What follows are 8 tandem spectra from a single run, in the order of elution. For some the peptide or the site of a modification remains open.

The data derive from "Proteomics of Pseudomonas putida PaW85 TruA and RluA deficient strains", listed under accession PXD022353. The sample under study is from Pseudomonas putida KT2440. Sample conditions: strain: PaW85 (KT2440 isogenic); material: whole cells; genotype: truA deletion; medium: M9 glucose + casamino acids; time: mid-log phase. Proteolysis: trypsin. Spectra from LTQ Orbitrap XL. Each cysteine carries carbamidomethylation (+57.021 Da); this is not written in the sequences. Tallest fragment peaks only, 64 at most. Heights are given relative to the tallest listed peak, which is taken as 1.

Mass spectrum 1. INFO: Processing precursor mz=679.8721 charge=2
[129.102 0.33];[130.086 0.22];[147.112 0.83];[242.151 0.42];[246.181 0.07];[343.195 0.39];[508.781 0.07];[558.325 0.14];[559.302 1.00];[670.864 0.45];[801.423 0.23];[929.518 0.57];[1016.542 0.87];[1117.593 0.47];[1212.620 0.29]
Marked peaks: 147.112 (y(1)), 246.181 (y(2)), 558.325 (y(5)), 929.518 (y(9)), 1016.542 (y(10)), 508.781 (y(10)(2+)), 1117.593 (y(11)), 559.302 (y(11)(2+)), 242.151 (b(3)), 343.195 (b(4)), 801.423 (b(9)), 1212.620 (b(13)), 129.102 (y(1)-H2O), 130.086 (y(1)-NH3), 670.864 (precursor-H2O(2+))
Candidate sequences:
1. AGLTSGSARPNTVK (90%)
Mods: none | Error: -1.3 ppm | Bond coverage: 6 of 13 | Taxon: Pseudomonas putida | Order not shown by the fragments: A1-L3, G6-R9, P10-T12

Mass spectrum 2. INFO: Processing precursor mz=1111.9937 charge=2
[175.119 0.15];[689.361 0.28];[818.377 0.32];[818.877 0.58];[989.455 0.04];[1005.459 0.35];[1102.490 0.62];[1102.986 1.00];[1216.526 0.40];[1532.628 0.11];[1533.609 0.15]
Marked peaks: 175.119 (y(1)), 689.361 (y(5)), 1005.459 (y(8)), 818.377 (y(13)(2+)), 989.455 (y(16)(2+)), 1216.526 (b(10)), 1532.628 (b(13)), 1102.490 (precursor-NH3(2+)), 818.877 (y(13)(2+) isotope), 1102.986 (precursor-NH3(2+) isotope)
Candidate sequences:
1. NELNDERVMDSNDQEKER isolated at M+2 (90%)
Mods: none | Bond coverage: 5 of 17 | Taxon: Pseudomonas putida | Order not shown by the fragments: N1-E2, L3-D5, E6-D10, S11-D13, Q14-E17

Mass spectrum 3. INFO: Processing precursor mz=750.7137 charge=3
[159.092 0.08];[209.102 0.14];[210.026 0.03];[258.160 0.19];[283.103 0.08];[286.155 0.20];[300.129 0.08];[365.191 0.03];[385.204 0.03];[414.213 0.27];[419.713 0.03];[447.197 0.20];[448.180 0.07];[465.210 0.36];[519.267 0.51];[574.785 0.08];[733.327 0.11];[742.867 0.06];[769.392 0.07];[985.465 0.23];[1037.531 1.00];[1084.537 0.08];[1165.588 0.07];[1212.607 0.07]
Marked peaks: 1037.531 (y(10)), 519.267 (y(10)(2+)), 1165.588 (y(11)), 209.102 (b(2)), 365.191 (b(4)), 769.392 (b(8)), 385.204 (b(8)(2+)), 985.465 (b(10)), 1084.537 (b(11)), 1212.607 (b(12)), 574.785 (y(11)-NH3(2+)), 419.713 (b(9)-H2O(2+))
Candidate sequences:
1. HAGVFSVASEVQPGAQHVAAMR isolated at M+1 (90%)
Mods: none | Bond coverage: 6 of 21 | Taxon: Pseudomonas putida | Order not shown by the fragments: H1-A2, G3-V4, F5-A8, S9-E10, P13-R22

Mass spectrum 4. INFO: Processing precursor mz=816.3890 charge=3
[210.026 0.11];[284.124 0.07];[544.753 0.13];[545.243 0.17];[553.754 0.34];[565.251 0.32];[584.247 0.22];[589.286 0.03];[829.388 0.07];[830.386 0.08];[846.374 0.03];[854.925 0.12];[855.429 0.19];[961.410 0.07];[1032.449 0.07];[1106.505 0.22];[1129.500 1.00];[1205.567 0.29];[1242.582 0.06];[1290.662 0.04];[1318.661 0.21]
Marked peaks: 584.247 (y(4)), 846.374 (y(6)), 961.410 (y(7)), 1032.449 (y(8)), 1129.500 (y(9)), 565.251 (y(9)(2+)), 1242.582 (y(10)), 1106.505 (b(9)), 553.754 (b(9)(2+)), 1205.567 (b(10)), 1318.661 (b(11)), 829.388 (y(14)-H2O(2+)), 544.753 (b(9)-H2O(2+)), 545.243 (b(9)-NH3(2+)), 1290.662 (a(11)), 284.124 (internal-PAD)
Candidate sequences:
1. QWRDVSYNGVIPADYVYCNK (90%)
Mods: only the fixed ones | Error: +3.1 ppm | Bond coverage: 7 of 19 | Taxon: Pseudomonas putida | Order not shown by the fragments: Q1-G9, Y15-V16, Y17-K20

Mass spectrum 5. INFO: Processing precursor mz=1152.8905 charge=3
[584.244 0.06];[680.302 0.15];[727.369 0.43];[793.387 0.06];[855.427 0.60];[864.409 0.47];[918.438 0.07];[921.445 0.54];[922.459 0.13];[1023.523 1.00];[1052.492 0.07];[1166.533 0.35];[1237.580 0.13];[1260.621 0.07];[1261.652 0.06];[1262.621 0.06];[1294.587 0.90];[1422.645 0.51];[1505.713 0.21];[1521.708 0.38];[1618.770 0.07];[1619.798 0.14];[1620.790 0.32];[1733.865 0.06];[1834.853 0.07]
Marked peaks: 680.302 (y(6)), 793.387 (y(7)), 864.409 (y(8)), 921.445 (y(9)), 1052.492 (y(10)), 1166.533 (y(11)), 1237.580 (y(12)), 1294.587 (y(13)), 1422.645 (y(14)), 1521.708 (y(15)), 1620.790 (y(16)), 727.369 (b(7)), 855.427 (b(8)), 1023.523 (b(10)), 1834.853 (b(17)), 1505.713 (y(29)-NH3(2+)), 584.244 (internal-PQGWD)
Candidate sequences:
1. RAEALADQPAPQGWDVEVVQGANMGALSDMTAR isolated at M+2 (85%)
2. RAEALADQPAPEGWDVEVVQGANMGALSDMTAR isolated at M+1 (5%)
Mods: none | Bond coverage: 14 of 32 | Taxon: Pseudomonas putida | Order not shown by the fragments: R1-D7, P9-A10, P11-E17, S28-R33

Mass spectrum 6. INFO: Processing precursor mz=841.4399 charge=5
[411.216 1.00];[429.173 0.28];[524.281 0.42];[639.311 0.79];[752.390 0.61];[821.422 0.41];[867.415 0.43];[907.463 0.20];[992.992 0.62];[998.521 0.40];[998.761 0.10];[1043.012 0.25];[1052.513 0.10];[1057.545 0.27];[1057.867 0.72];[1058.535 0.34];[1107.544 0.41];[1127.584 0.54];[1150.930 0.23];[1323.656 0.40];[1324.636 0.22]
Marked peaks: 524.281 (y(4)), 639.311 (y(5)), 752.390 (y(6)), 867.415 (y(7)), 1052.513 (y(9)), 1323.656 (y(12)), 1057.545 (y(28)(3+)), 1127.584 (y(30)(3+)), 821.422 (b(8)), 411.216 (b(8)(2+))
Candidate sequences:
1. GHQAAKLDPLGLWQRPAPVDLSINHYGLTNADLDTTFR isolated at M+2 (55%)

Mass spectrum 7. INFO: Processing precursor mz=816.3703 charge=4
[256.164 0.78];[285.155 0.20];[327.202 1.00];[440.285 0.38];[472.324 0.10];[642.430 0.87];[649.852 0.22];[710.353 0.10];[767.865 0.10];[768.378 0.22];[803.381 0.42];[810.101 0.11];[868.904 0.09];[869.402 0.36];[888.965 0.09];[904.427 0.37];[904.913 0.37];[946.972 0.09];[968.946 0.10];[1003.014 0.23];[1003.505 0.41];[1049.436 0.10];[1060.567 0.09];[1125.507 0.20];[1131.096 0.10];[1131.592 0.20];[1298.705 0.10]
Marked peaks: 710.353 (y(11)(2+)), 767.865 (y(12)(2+)), 803.381 (y(13)(2+)), 868.904 (y(14)(2+)), 904.427 (y(15)(2+)), 968.946 (y(16)(2+)), 1125.507 (y(19)(2+)), 285.155 (b(3)), 869.402 (y(14)(2+) isotope)
Candidate sequences:
1. AVNVQQQDEPSEEAMADMFADLYHNPRR isolated at M+1 (70%)
2. AVNVQ(deam)QQDEPSEEAMADMFADLYHNPRR (5%)
3. AVNVQQ(deam)QDEPSEEAMADMFADLYHNPRR (5%)
4. AVNVQQQ(deam)DEPSEEAMADMFADLYHNPRR (5%)

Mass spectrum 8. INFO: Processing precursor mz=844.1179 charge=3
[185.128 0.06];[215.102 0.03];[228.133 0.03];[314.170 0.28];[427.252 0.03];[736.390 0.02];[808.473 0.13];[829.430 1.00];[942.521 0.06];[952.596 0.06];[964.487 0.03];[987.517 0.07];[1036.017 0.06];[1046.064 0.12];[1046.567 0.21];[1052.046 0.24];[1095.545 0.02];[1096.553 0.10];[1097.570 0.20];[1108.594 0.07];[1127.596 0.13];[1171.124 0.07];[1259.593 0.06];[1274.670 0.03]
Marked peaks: 952.596 (y(9)), 808.473 (y(15)(2+)), 987.517 (y(18)(2+)), 1052.046 (y(19)(2+)), 1108.594 (y(20)(2+)), 215.102 (b(2)), 314.170 (b(3)), 427.252 (b(4))
Candidate sequences:
1. VDVLEDENPGAFYKGPLALLVNR isolated at M+1 (90%)
Mods: none | Bond coverage: 6 of 22 | Taxon: Pseudomonas putida | Order not shown by the fragments: V1-D2, D6-N8, P9-K14, G15-R23